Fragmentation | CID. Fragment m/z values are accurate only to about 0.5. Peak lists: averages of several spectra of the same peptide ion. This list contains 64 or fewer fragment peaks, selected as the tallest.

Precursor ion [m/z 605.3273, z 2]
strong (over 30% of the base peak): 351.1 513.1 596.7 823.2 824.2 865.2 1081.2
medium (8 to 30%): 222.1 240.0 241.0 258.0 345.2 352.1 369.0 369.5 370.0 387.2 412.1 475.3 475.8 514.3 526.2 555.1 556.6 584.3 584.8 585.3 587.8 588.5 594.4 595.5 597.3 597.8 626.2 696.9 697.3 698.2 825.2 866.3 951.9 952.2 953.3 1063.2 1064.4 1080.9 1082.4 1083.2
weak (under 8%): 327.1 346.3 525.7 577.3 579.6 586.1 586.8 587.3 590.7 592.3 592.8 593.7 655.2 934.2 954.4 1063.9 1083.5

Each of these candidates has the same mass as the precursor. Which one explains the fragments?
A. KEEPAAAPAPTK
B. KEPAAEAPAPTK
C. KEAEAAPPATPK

KEEPAAAPAPTK, listed as A. The counts of b and y ions that match are 15 for A, 10 for B and 8 for C.

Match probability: 0.99
Annotation: 240.0 b2-H2O; 258.0 b2; 327.1 y3-H2O; 345.2 y3; 369.0 b3-H2O; 387.2 b3; 412.1 y9^2+; 513.1 y5; 555.1 b5; 584.3 y6; 626.2 b6; 655.2 y7; 697.3 b7; 698.2 b7 isotope; 823.2 y9; 824.2 y9 isotope; 865.2 b9; 866.3 b9 isotope; 952.2 y10; 953.3 y10 isotope; 1081.2 y11